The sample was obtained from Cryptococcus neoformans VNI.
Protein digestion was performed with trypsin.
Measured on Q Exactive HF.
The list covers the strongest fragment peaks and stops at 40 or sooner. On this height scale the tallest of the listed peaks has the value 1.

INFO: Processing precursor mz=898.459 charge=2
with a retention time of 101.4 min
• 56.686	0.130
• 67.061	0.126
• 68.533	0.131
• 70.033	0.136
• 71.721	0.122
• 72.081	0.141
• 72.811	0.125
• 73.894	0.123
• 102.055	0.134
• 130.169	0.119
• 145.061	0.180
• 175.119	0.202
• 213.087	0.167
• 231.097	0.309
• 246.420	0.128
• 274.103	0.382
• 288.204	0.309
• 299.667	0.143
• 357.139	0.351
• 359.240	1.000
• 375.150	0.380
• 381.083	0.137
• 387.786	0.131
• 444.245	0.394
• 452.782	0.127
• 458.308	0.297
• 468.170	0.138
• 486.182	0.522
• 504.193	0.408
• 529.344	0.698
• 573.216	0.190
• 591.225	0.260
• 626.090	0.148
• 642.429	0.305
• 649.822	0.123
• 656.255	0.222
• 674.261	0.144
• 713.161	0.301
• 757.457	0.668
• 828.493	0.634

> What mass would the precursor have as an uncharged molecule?
The value is 1794.903 Da, the product of (m/z − 1.00728) and 2.

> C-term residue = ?
That is arginine (R).

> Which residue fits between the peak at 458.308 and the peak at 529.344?
The observed gap, 71.036, agrees with the residue mass of alanine (A), 71.037.

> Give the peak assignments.
175.119 -> y1 +R, 288.204 -> y2 +L, 359.240 -> y3 +A, 458.308 -> y4 +V, 529.344 -> y5 +A, 642.429 -> y6 +L, 757.457 -> y7 +D, 828.493 -> y8 +A, 145.061 -> b2 +SG, 274.103 -> b3 +E, 375.150 -> b4 +T, 504.193 -> b5 +E, 591.225 -> b6 +S, 357.139 -> b4-H2O, 486.182 -> b5-H2O, 573.216 -> b6-H2O, 674.261 -> b7-H2O, 213.087 -> internal-ET-H2O, 231.097 -> internal-ET, 72.081 -> immonium V, 102.055 -> immonium E

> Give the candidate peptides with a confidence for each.
- SGETESTYIADLAVALR, probability 99%

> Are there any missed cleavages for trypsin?
No.

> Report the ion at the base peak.
At m/z 359.240: y3, corresponding to the last 3 residues (ALR), charge 1+.

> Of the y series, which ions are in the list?
y1, y2, y3, y4, y5, y6, y7 and y8.

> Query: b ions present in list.
b2, b3, b4, b5 and b6.